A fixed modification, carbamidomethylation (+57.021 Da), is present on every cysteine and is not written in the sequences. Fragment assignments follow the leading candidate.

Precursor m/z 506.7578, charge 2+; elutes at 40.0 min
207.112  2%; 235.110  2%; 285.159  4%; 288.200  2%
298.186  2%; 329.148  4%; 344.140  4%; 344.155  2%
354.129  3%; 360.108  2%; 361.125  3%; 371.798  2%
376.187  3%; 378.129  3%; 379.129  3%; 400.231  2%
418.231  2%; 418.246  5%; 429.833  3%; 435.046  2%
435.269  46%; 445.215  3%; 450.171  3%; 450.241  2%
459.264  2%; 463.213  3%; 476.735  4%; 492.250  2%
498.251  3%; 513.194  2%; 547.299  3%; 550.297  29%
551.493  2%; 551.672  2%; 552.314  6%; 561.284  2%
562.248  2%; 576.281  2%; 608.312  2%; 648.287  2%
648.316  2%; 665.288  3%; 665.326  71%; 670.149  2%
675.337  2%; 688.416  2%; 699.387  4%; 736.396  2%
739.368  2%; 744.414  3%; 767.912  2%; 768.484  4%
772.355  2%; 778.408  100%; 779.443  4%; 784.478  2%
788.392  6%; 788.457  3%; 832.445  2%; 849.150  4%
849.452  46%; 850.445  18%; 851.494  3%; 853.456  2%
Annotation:
a2 207.112
b2 235.110
y2 288.200
DFL internal 376.187
DDF internal 378.129
y3-NH3 418.246
y3 435.269
b4-H2O 445.215
b4 463.213
precursor-NH3++ 498.251
y4 550.297
y5-NH3 648.287
y5 665.326
y6 778.408
y7 849.452
Proposed peptide: YALDDFLR [99%]
Theoretical neutral mass: 1011.5025 Da | Error: -1.5 ppm | Explained intensity: 69% | Bonds covered: 6 of 7 | Protein match: PAS-containing EAL phosphodiesterase (CCNA_01140, A0A0H3C782) | Protein positions: 245-252

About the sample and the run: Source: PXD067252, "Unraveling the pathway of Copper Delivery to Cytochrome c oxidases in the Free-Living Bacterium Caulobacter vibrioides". The sample material stems from Caulobacter vibrioides NA1000. Recorded for this sample: strain: NA1000; material: whole cells. Digestion: trypsin. Spectrometer: timsTOF Pro.